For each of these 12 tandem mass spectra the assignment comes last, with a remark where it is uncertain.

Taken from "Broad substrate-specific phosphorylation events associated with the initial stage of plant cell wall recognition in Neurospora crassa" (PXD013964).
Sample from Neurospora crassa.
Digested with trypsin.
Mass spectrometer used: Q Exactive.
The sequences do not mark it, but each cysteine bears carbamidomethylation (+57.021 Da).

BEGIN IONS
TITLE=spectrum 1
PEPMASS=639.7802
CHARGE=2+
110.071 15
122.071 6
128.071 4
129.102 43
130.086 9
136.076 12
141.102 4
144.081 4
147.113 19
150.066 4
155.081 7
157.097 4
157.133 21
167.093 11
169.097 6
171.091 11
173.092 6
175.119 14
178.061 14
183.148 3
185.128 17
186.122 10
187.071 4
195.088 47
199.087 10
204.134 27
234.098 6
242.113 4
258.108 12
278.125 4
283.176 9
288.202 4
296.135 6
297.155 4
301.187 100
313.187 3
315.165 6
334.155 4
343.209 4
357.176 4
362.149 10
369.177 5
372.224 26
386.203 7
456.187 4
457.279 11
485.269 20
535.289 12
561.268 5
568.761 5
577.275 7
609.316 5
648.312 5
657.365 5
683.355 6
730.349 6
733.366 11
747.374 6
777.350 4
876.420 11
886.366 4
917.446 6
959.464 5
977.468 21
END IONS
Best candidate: no reliable match

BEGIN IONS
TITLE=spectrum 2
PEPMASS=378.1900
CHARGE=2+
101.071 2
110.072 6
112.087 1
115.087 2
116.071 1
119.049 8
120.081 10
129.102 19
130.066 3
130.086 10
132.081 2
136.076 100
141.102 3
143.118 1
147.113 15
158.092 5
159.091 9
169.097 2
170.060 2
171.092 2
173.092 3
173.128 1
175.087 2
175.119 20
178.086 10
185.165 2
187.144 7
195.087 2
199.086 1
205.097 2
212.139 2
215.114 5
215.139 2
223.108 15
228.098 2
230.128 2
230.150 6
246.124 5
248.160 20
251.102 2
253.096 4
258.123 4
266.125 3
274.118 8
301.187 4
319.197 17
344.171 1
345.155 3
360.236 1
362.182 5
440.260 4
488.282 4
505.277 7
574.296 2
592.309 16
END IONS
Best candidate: no peptide assigned

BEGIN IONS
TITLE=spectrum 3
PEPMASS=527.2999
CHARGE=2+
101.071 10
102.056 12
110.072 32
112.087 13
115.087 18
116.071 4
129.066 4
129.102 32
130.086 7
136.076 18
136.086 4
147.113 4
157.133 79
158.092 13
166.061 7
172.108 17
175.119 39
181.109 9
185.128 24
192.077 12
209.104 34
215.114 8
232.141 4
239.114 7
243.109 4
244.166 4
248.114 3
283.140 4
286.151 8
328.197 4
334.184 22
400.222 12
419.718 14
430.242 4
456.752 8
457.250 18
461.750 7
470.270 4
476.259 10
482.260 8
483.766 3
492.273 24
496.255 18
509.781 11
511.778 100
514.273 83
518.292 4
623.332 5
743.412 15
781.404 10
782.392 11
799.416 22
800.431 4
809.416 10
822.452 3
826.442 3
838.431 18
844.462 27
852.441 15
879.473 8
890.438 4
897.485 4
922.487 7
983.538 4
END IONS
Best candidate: RAPSPNKQR (confidence 65%)
Fragment matches:
  101.071 Q immonium
  112.087 R-17 immonium
  158.092 y1-17
  175.119 y1
  286.151 y2-17
  518.292 precursor-18(2+)
  623.332 b6
  809.416 y7-17
  826.442 y7
  879.473 b8
  897.485 y8

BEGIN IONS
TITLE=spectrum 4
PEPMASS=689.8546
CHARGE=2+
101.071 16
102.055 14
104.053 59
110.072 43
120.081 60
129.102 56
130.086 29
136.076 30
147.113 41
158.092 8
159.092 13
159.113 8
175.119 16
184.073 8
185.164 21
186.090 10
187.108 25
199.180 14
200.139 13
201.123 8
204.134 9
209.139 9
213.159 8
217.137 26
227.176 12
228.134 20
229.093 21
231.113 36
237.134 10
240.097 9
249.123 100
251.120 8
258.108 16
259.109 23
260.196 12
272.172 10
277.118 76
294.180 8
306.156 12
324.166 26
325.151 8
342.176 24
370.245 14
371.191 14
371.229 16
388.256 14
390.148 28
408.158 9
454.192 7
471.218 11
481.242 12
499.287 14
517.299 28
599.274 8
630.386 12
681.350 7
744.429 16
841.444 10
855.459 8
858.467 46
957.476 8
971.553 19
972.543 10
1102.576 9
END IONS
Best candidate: EFMINNIEQIK (confidence 99%)
Protein: Methylthioribulose-1-phosphate dehydratase (mde-1, Q7SF46) | Location: 146-156 | Protein's organism: Neurospora crassa | Residues the ladder does not order: E1-F2
Fragment matches:
  101.071 Q immonium
  102.055 a1
  104.053 M immonium
  120.081 F immonium
  129.102 y1-18
  130.086 y1-17
  147.113 y1
  200.139 internal-IN-28
  228.134 internal-IN
  229.093 internal-NN
  240.097 internal-EQ-18
  249.123 a2
  258.108 internal-EQ
  259.109 b2-18
  260.196 y2
  277.118 b2
  342.176 internal-INN
  370.245 y3-18
  371.191 internal-IEQ
  371.229 y3-17
  388.256 y3
  390.148 b3-18
  408.158 b3
  471.218 internal-NNIE
  499.287 y4-18
  517.299 y4
  630.386 y5
  681.350 precursor-17(2+)
  744.429 y6
  841.444 y7-17
  858.467 y7
  971.553 y8

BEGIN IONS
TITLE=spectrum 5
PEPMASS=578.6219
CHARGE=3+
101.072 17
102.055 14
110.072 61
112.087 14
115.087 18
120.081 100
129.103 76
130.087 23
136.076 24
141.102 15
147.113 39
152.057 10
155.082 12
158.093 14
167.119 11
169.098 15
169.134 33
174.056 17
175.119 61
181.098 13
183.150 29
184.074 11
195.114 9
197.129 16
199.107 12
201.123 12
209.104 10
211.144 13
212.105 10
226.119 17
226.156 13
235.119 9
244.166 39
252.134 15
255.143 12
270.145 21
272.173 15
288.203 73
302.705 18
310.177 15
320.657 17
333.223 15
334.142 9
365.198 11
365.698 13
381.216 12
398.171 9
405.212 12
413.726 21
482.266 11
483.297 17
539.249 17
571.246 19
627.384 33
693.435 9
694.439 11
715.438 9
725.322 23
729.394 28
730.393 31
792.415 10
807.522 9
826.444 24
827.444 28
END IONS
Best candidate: RETDS(ph)PGPVLSSLAPK (confidence 80%)
Fragment matches:
  102.055 E immonium
  112.087 R-17 immonium
  129.103 y1-18
  130.087 y1-17
  147.113 y1
  226.156 y2-18
  244.166 y2
  571.246 b5-98
  715.438 y7
  725.322 b7-98

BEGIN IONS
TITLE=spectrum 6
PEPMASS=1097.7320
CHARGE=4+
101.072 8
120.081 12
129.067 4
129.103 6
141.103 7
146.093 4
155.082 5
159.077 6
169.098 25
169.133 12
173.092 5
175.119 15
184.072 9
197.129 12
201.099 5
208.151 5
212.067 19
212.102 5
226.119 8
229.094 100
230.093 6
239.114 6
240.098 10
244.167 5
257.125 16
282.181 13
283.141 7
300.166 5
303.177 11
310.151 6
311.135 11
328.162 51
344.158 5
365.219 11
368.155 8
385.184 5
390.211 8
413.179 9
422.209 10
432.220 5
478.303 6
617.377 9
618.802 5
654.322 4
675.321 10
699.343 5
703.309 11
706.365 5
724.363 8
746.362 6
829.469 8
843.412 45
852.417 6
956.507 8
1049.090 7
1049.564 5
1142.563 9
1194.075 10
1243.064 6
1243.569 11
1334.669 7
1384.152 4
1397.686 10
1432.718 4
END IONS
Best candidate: no confident match

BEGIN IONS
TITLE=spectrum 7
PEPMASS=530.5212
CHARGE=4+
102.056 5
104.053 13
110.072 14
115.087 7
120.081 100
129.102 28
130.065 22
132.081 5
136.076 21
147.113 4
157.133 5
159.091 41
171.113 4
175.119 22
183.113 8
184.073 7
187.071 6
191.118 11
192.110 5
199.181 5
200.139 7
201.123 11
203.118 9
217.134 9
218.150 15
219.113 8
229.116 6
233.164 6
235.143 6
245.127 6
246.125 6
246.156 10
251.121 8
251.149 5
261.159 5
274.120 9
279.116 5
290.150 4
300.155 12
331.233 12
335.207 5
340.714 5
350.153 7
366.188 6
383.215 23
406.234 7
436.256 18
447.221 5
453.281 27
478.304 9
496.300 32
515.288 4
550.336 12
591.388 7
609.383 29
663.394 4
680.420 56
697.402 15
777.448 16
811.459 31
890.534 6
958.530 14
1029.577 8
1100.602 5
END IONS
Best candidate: no peptide assigned

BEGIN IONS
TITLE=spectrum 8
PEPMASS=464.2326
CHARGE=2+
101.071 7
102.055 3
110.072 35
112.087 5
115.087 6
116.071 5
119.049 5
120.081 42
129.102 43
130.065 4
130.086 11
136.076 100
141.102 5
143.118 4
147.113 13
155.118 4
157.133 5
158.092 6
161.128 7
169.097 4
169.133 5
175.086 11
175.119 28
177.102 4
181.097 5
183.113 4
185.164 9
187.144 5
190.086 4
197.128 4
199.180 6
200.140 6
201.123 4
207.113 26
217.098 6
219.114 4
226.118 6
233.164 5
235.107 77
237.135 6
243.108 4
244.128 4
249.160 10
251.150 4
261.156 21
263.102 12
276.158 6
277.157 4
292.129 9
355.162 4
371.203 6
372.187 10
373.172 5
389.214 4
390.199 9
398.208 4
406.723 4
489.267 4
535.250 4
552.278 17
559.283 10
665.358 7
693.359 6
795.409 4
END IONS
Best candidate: DFIYQNK (confidence 95%)
Protein: type I protein arginine methyltransferase (prm-3, Q1K5I1) | Location: 266-272 | Protein's organism: Neurospora crassa | Residues the ladder does not order: none
Fragment matches:
  101.071 Q immonium
  120.081 F immonium
  129.102 y1-18
  130.086 y1-17
  136.076 Y immonium
  147.113 y1
  235.107 a2
  243.108 internal-QN
  244.128 y2-17
  249.160 internal-IY-28
  261.156 y2
  263.102 b2
  277.157 internal-IY
  292.129 internal-YQ
  371.203 y3-18
  372.187 y3-17
  389.214 y3
  398.208 y6-17(2+)
  406.723 y6(2+)
  535.250 y4-17
  552.278 y4
  665.358 y5
  795.409 y6-17

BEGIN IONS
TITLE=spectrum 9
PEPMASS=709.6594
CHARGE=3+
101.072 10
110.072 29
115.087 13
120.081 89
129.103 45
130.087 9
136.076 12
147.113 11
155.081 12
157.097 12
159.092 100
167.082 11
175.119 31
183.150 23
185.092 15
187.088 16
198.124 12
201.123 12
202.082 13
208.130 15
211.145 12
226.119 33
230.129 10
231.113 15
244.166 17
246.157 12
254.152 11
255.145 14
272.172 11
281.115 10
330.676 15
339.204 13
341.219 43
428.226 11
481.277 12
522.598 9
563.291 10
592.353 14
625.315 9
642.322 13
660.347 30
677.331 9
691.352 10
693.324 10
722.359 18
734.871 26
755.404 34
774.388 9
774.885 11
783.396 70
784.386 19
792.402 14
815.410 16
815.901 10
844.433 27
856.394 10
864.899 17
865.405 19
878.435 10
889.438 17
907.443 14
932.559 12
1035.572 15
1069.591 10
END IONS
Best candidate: KSS(ph)DTSSSSERPASPLSPAR (confidence 30%) or KS(ph)SDTSSSSERPASPLSPAR (confidence 10%) or KSSDTSSSSERPAS(ph)PLSPAR (confidence 5%)
The site of the modification is ambiguous.
Fragment matches (first sequence):
  175.119 y1
  198.124 b2-18
  246.157 y2
  815.410 y16(2+)
  907.443 y18-98(2+)

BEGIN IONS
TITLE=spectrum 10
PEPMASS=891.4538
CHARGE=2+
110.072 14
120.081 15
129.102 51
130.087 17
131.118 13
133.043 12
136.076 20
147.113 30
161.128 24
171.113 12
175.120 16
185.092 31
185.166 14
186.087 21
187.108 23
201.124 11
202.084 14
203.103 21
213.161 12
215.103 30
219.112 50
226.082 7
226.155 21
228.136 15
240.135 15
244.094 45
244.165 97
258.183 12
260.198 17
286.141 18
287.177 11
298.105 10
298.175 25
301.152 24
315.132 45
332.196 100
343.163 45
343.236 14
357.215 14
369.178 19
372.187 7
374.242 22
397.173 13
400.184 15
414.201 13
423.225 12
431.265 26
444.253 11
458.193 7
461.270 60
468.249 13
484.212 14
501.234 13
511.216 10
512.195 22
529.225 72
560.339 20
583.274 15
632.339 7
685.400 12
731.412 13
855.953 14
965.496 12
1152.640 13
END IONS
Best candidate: no reliable match

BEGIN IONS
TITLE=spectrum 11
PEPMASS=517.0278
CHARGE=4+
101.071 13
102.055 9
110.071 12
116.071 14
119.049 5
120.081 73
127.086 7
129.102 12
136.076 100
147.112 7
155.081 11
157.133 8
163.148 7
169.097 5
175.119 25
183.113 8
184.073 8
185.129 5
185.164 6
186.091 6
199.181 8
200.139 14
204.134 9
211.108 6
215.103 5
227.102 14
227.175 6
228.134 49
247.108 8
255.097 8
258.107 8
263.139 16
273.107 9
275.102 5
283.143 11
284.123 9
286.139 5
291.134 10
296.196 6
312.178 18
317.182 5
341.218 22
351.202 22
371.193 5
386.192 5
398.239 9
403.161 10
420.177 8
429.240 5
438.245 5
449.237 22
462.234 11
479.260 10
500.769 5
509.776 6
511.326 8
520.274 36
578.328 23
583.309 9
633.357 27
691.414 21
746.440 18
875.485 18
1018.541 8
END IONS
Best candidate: no reliable match

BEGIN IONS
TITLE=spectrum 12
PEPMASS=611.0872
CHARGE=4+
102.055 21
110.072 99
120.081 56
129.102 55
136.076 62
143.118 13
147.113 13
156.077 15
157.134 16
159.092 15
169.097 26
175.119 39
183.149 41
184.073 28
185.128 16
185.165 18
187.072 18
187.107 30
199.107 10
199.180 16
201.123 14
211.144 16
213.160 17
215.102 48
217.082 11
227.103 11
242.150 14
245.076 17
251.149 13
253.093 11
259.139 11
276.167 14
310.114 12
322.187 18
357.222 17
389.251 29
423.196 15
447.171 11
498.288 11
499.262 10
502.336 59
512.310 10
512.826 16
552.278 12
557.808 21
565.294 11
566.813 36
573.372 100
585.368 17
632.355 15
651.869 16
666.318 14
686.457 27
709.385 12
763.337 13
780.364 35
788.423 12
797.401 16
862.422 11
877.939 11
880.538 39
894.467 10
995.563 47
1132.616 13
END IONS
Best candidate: unknown